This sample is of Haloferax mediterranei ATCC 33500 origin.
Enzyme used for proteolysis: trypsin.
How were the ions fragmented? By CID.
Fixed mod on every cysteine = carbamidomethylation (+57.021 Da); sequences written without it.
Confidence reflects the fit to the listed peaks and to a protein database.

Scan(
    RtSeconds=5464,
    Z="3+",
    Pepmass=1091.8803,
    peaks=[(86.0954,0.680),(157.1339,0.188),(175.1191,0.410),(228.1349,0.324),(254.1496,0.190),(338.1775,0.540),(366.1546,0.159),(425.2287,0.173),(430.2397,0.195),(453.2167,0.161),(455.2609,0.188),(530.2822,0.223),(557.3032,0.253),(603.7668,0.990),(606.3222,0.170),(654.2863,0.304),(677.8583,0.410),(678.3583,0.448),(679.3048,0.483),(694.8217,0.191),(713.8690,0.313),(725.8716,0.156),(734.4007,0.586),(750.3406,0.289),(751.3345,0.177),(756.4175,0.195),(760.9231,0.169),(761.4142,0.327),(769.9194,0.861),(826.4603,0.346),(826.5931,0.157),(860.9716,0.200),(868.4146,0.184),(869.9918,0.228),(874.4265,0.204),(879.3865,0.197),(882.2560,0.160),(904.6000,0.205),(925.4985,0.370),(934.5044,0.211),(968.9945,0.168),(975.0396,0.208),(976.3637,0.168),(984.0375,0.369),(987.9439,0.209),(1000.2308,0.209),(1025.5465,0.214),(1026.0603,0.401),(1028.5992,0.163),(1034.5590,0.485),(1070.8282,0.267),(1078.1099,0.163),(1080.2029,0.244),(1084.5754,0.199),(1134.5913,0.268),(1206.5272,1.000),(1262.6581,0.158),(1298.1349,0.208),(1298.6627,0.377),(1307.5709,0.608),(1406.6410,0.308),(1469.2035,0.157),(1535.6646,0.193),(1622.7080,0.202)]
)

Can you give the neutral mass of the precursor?
Neutral mass: 3272.619 Da; formula: (m/z − 1.00728) × 3.

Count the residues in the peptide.
Its length is 31 residues.

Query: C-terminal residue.
R (arginine).

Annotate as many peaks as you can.
m/z 175.12: y1
m/z 338.18: y2
m/z 453.22: y3
m/z 679.30: y5
m/z 750.34: y6
m/z 879.39: y7
m/z 1206.53: y10
m/z 603.77: y10^2
m/z 1307.57: y11
m/z 654.29: y11^2
m/z 1406.64: y12
m/z 1535.66: y13
m/z 1622.71: y14
m/z 868.41: y15^2
m/z 1084.58: b11
m/z 677.86: b14^2
m/z 734.40: b15^2
m/z 769.92: b16^2
m/z 826.46: b17^2
m/z 934.50: b19^2
m/z 984.04: b20^2
m/z 1034.56: b21^2
m/z 1262.66: b25^2
m/z 694.82: y12-H2O^2
m/z 254.15: b3-H2O
m/z 760.92: b16-H2O^2
m/z 761.41: b16-NH3^2
m/z 860.97: b18-H2O^2
m/z 925.50: b19-H2O^2
m/z 975.04: b20-H2O^2
m/z 1025.55: b21-H2O^2
m/z 228.13: internal NL
m/z 86.10: immonium L/I
m/z 678.36: b14^2 13C

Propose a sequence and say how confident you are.
LSAGPHPDIPVGVNLALSEVTPTEEAPEDYR
Certainty: 99%

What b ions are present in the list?
b11, b14, b15, b16, b17, b19, b20, b21 and b25.

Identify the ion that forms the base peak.
Assignment for m/z 1206.5272: y10, i.e. the last 10 residues (PTEEAPEDYR), charge 1+.

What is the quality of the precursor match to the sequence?
Theory gives m/z 1091.8806; the error is then -0.3 ppm.

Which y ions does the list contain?
y1, y2, y3, y5, y6, y7, y10, y11, y12, y13, y14 and y15.